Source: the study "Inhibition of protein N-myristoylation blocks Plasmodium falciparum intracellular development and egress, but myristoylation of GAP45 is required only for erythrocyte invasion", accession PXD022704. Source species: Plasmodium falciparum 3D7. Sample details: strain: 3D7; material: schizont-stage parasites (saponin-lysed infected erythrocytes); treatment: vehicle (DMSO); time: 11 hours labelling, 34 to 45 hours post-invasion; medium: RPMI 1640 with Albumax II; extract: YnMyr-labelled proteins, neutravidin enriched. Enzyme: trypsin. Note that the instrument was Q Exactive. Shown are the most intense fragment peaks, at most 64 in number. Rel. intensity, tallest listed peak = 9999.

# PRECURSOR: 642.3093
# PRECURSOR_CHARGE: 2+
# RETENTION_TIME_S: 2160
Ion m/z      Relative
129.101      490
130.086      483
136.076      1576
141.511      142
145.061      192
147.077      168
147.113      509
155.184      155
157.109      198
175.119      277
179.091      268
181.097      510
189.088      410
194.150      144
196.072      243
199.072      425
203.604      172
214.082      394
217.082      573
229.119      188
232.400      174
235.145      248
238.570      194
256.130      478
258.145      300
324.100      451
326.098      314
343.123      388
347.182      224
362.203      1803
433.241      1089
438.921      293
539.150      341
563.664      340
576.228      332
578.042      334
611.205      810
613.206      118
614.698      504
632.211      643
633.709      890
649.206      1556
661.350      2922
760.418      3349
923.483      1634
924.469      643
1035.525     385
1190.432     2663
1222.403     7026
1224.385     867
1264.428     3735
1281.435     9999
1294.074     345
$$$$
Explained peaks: 129.101 -> y1-H2O; 130.086 -> y1-NH3; 136.076 -> imm Y; 145.061 -> b2; 147.113 -> y1; 214.082 -> b3-H2O; 258.145 -> y2-NH3; 343.123 -> b4-H2O; 362.203 -> y3; 433.241 -> y4; 661.350 -> y6; 760.418 -> y7; 923.483 -> y8
Top hit: GSSEYVDLASQK (very high, 99%)
Modifications: none | Calculated monoisotopic mass: 1282.6041 Da | Error: -0.0 ppm | Matched intensity: 29% | Bond coverage: 7 of 11 | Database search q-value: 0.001 | Protein: MtN3-like protein (PF3D7_0216600, O96245) | Protein's organism: Plasmodium falciparum | Residues whose order the peaks leave open: G1-S2, S3-E4, D7-L8, S10-Q11